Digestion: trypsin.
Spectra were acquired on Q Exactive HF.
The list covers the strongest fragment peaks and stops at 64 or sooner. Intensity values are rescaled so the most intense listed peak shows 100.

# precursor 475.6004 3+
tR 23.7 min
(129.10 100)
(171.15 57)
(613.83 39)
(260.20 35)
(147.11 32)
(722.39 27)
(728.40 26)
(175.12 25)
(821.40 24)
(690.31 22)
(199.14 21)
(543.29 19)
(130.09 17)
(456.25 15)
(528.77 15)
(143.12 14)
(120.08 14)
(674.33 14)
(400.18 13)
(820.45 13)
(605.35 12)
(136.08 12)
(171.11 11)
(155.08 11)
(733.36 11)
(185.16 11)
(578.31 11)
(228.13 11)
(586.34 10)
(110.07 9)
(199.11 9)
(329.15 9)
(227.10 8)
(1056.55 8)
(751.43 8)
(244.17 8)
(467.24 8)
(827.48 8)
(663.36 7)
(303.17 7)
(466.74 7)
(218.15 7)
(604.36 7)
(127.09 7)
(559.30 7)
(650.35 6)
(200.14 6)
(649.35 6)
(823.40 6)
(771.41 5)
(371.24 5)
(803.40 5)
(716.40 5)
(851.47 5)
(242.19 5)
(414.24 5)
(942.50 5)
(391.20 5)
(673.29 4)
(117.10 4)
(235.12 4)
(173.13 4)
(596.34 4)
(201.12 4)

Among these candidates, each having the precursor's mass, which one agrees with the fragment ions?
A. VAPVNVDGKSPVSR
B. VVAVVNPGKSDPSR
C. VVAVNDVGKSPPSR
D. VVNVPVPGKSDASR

Option: C; peptide: VVAVNDVGKSPPSR. How many b and y ions match? 3 for A, 7 for B, 13 for C and 4 for D.

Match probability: 99%
What each peak is:
175.12 → y1
456.25 → y4
543.29 → y5
728.40 → y7
827.48 → y8
414.24 → y8^2
942.50 → y9
1056.55 → y10
528.77 → y10^2
578.31 → y11^2
613.83 → y12^2
663.36 → y13^2
199.14 → b2
171.15 → a2
242.19 → a3
329.15 → internal-VND
400.18 → internal-AVND